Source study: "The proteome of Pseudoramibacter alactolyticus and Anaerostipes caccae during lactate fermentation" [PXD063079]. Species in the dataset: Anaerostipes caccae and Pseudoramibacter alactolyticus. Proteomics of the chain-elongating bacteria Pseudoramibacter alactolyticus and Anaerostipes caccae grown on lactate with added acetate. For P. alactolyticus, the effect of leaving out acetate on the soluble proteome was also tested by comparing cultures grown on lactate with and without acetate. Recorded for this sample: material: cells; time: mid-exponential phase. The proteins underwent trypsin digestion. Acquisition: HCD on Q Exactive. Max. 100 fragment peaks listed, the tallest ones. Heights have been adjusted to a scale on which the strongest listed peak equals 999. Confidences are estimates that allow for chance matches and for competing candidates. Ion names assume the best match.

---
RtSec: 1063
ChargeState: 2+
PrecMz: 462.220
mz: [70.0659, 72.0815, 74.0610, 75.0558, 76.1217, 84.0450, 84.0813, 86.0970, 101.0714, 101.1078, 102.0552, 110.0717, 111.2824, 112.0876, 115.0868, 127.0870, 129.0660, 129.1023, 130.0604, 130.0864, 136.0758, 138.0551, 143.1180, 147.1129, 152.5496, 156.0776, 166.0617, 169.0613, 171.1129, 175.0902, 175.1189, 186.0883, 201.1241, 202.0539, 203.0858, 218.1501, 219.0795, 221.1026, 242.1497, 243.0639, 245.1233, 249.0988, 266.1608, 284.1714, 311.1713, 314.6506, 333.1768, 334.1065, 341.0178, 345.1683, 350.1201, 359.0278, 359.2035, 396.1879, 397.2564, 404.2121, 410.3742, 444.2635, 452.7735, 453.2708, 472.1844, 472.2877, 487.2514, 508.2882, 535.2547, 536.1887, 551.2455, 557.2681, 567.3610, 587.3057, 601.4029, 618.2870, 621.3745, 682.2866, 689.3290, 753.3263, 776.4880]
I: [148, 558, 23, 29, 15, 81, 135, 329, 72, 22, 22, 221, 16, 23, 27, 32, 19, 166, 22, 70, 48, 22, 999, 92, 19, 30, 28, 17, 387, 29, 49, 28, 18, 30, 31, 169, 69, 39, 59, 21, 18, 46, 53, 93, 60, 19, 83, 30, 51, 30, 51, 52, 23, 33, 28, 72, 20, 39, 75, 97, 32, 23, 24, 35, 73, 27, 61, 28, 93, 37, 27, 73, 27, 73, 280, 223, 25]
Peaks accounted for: 147.1129 y1 | 218.1501 y2 | 333.1768 y3 | 404.2121 y4 | 535.2547 y5 | 682.2866 y6 | 753.3263 y7 | 171.1129 b2 | 242.1497 b3 | 129.1023 y1-18 | 130.0864 y1-17 | 201.1241 y2-17 | 618.2870 y6-64 | 689.3290 y7-64 | 143.1180 a2 | 175.0902 internal-MA-28 | 203.0858 internal-MA | 219.0795 internal-AM[Oxidation] | 350.1201 internal-AM[Oxidation]M | 72.0815 imm(V) | 84.0813 imm(K-17) | 101.1078 imm(K)
Ranking: {"AVAM[Oxidation]MADAK": "low", "AVAMM[Oxidation]ADAK": "very low"}
The fragments leave the site open.
Protein: Electron transfer flavoprotein small subunit (etfB, B0MCQ5) | Location: 257-265 | Protein's organism: Anaerostipes caccae